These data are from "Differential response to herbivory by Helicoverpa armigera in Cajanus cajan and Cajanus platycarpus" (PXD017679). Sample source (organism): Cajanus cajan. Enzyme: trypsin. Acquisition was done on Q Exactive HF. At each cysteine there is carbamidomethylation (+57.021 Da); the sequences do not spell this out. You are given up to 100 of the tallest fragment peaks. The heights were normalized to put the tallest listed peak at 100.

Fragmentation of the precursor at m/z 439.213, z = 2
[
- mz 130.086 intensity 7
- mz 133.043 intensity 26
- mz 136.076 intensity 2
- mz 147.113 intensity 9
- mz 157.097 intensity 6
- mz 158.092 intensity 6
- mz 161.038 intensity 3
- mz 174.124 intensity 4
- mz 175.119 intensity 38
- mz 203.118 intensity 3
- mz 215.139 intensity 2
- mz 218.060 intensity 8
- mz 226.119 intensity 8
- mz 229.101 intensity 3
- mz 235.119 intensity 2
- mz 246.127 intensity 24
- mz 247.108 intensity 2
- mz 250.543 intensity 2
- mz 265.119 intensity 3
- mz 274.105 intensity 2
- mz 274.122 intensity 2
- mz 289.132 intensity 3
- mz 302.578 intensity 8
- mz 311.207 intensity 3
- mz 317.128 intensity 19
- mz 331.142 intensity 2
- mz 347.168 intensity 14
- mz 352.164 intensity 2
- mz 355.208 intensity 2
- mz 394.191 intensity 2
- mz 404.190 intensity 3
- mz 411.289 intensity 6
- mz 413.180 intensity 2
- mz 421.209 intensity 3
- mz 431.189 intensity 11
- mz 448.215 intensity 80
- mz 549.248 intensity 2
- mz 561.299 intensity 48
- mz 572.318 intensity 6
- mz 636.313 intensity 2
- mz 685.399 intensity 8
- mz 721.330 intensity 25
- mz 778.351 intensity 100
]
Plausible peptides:
- VGCITGDR (99%)
Share of listed intensity explained: 82% | Backbone bonds with an ion: 6 of 7 | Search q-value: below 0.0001
Fragment matches:
y7 778.351
y4 448.215
y5 561.299
y1 175.119
immonium C(cam) 133.043
y6 721.330
internal CI-CO 246.127
b3 317.128
y3 347.168
y4-NH3 431.189
internal GC 218.060
b2 157.097
y1-NH3 158.092
a3 289.132
internal CI 274.122
internal TGD 274.105
y6-H2O 2+ 352.164
internal GCI 331.142
internal IT 215.139